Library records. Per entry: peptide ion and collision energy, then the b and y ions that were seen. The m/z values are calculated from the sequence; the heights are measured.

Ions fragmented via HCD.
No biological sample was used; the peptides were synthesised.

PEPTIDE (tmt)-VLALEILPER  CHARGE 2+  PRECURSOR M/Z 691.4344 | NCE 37
175.119	609	y1
304.162	20	y2
329.239	659	b1
401.214	270	y3
442.323	380	b2
513.360	410	b3
514.298	100	y4
626.444	290	b4
627.382	330	y5
755.486	999	b5
868.570	569	b6
869.509	250	y7
940.546	400	y8
981.655	300	b7
1053.630	729	y9
1207.750	70	b9

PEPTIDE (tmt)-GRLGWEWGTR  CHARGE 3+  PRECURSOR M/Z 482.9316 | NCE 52
175.119	999	y1
222.150	270	b2²⁺
276.167	100	y2
287.192	230	b1
307.203	90	b4²⁺
333.188	360	y3
400.242	30	b5²⁺
443.293	20	b2
464.764	90	b6²⁺
519.267	250	y4
613.398	30	b4
648.310	70	y5
799.478	10	b5
834.389	20	y6
891.411	40	y7
928.520	10	b6
1004.495	20	y8

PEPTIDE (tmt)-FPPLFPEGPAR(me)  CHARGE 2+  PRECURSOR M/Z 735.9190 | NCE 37
189.135	170	y1
320.674	50	y6²⁺
357.224	20	y3
377.239	959	b1
394.208	40	y7²⁺
414.246	440	y4
474.291	90	b2
499.277	90	y9²⁺
543.289	20	y5
547.803	519	y10²⁺
640.341	370	y6
684.428	110	b4
787.410	150	y7
831.497	160	b5
900.494	80	y8
997.547	270	y9
1057.592	40	b7
1094.599	999	y10
1114.613	30	b8
1282.703	10	b10

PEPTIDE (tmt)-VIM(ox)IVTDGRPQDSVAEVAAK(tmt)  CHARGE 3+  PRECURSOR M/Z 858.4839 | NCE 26
329.239	100	b1
376.276	150	y1
442.323	70	b2
447.313	90	y2
518.350	70	y3
589.358	20	b3
615.858	60	b9²⁺
617.418	70	y4
672.372	30	y11²⁺
702.442	20	b4
728.413	30	b11²⁺
746.461	30	y5
750.423	30	y12²⁺
778.933	999	y13²⁺
785.927	340	b12²⁺
801.511	40	b5
817.498	50	y6
829.443	30	b13²⁺
878.977	50	b14²⁺
914.495	30	b15²⁺
936.505	60	y16²⁺
979.017	70	b16²⁺
993.047	50	y17²⁺
1003.599	220	y8
1017.585	300	b7
1028.551	50	b17²⁺
1064.069	70	b18²⁺
1099.588	60	b19²⁺
1123.107	110	y19²⁺
1343.737	40	y11

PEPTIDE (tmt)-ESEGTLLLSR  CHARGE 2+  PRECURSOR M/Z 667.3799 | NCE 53
175.119	999	y1
262.151	250	y2
359.213	629	b1
375.235	100	y3
446.245	340	b2
488.319	80	y4
575.287	470	b3
601.403	50	y5
632.309	789	b4
733.357	729	b5
759.472	70	y7
846.441	130	b6
975.547	30	y9

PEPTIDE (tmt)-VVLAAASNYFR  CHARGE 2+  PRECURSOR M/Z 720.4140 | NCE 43
175.119	569	y1
322.187	100	y2
329.239	999	b1
428.307	609	b2
485.251	70	y3
541.391	360	b3
599.294	40	y4
612.428	430	b4
683.465	300	b5
686.326	40	y5
754.502	140	b6
757.363	50	y6
828.400	70	y7
841.534	70	b7
899.437	130	y8
955.577	50	b8
1012.521	110	y9
1111.589	140	y10

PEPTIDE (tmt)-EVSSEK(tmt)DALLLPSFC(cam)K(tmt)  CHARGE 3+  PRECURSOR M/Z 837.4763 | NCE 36
359.213	130	b1
376.276	180	y1
434.233	90	y5²⁺
458.281	70	b2
490.775	20	y6²⁺
536.306	140	y2
545.313	30	b3
559.827	40	b6²⁺
617.340	509	b7²⁺
639.378	20	y9²⁺
652.859	390	b8²⁺
683.375	100	y3
709.401	679	b9²⁺
761.388	50	b5
765.943	749	b10²⁺
770.407	120	y4
822.485	390	b11²⁺
867.460	999	y5
875.521	70	y11²⁺
914.527	20	b13²⁺
980.544	190	y6
983.558	10	y13²⁺
1027.074	20	y14²⁺
1093.628	90	y7
1118.646	10	b6
1206.712	30	y8
1233.673	50	b7
1277.749	60	y9
1304.710	30	b8
1392.776	10	y10
1417.794	60	b9
1530.878	50	b10
1643.962	50	b11

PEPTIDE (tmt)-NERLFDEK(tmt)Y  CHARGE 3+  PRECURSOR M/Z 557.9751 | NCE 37
182.081	799	y1
315.182	160	b3²⁺
344.213	80	b1
445.258	120	b5²⁺
473.256	200	b2
502.772	999	b6²⁺
539.339	280	y2
567.293	160	b7²⁺
600.335	80	y7²⁺
664.856	40	y8²⁺
668.382	679	y3
783.409	400	y4
930.477	200	y5
1004.536	120	b6
1043.561	120	y6
1133.579	80	b7

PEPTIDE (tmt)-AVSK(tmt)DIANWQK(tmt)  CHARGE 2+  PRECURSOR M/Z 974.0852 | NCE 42
301.207	939	b1
376.276	699	y1
400.276	430	b2
480.300	260	b5²⁺
487.308	310	b3
504.334	420	y2
536.842	60	b6²⁺
572.361	60	b7²⁺
629.382	120	b8²⁺
690.414	210	y3
786.451	30	b10²⁺
804.457	260	y4
844.566	140	b4
875.494	140	y5
959.593	999	b5
988.578	120	y6
1072.677	160	b6
1103.605	70	y7
1143.714	130	b7
1257.757	190	b8
1547.895	30	y9

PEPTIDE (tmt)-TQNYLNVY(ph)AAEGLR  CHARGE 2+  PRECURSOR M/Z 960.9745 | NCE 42
175.119	999	y1
288.203	120	y2
331.218	549	b1
345.224	849	y3
459.276	400	b2
474.267	130	y4
573.319	679	b3
616.341	120	y6
736.383	430	b4
849.467	200	b5
859.371	50	y7
958.439	40	y8
963.510	310	b6
1062.578	80	b7
1072.482	50	y9
1185.566	30	y10
1305.608	20	b8
1348.630	30	y11

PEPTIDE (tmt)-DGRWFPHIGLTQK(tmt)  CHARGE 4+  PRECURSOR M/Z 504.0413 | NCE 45
279.664	340	b3²⁺
345.197	260	b1
372.703	170	b4²⁺
375.865	50	b7³⁺
376.276	999	y1
388.247	30	y5²⁺
402.219	40	b2
446.237	839	b5²⁺
494.764	729	b6²⁺
504.334	849	y2
558.320	90	b3
563.293	859	b7²⁺
605.382	320	y3
619.835	30	b8²⁺
648.346	90	b9²⁺
718.466	50	y4
744.399	20	b4
775.488	120	y5
891.467	100	b5
988.520	80	b6
1125.579	30	b7

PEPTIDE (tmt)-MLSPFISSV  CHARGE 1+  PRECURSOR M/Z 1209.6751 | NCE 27
361.211	190	b1
405.234	20	y4
474.295	400	b2
561.327	999	b3
649.356	240	y6
658.380	10	b4
736.388	80	y7
805.448	400	b5
849.472	30	y8
918.532	689	b6
1005.564	300	b7
1092.596	150	b8

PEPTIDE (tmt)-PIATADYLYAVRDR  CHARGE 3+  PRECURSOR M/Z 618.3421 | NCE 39
175.119	879	y1
273.161	20	y4²⁺
290.146	120	y2
308.680	20	y5²⁺
327.223	40	b1
390.212	100	y6²⁺
440.307	240	b2
446.247	30	y3
446.754	70	y7²⁺
511.344	270	b3
528.285	889	y8²⁺
612.392	240	b4
616.353	70	y5
621.317	40	y10²⁺
671.841	60	y11²⁺
683.429	100	b5
707.360	80	y12²⁺
763.902	40	y13²⁺
779.416	90	y6
782.440	40	b12²⁺
798.456	999	b6
839.954	170	b13²⁺
892.500	30	y7
961.519	220	b7
1074.603	70	b8

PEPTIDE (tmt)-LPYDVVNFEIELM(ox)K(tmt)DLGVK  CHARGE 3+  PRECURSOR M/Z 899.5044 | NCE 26
147.113	200	y1
303.203	200	y3
343.254	999	b1
416.287	599	y4
718.397	599	b4
817.466	599	b5
916.534	400	b6
1030.577	400	b7
1141.113	400	b15²⁺
1177.646	599	b8
1306.688	400	b9